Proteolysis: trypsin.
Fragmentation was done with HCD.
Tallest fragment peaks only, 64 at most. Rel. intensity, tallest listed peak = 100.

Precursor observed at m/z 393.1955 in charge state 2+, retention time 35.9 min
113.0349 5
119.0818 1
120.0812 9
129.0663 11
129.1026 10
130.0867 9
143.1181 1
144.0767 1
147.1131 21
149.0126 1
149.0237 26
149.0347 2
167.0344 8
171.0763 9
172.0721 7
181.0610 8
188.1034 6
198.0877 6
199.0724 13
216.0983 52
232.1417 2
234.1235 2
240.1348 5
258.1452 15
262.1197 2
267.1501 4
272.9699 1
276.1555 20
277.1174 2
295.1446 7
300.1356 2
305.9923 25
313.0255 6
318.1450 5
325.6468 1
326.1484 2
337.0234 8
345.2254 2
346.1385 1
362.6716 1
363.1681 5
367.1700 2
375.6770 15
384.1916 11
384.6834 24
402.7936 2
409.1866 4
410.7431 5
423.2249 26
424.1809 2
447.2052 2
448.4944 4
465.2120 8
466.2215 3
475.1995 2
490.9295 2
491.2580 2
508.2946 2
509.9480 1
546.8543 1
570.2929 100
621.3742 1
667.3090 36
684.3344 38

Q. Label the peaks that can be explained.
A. 147.1131: y1 +K, 276.1555: y2 +E, 423.2249: y3 +F, 570.2929: y4 +F, 684.3344: y5 +N, 216.0983: b2 +TN, 363.1681: b3 +F, 129.1026: y1-H2O, 130.0867: y1-NH3, 258.1452: y2-H2O, 667.3090: y5-NH3, 198.0877: b2-H2O, 199.0724: b2-NH3, 346.1385: b3-NH3, 188.1034: a2, 384.1916: parent-H2O^2, 384.6834: parent-NH3^2, 234.1235: internal-NF-CO, 262.1197: internal-NF, 267.1501: internal-FF-CO, 277.1174: internal-FE, 295.1446: internal-FF, 409.1866: internal-NFF, 120.0812: imm F

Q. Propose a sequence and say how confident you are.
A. TNFFEK - 0.99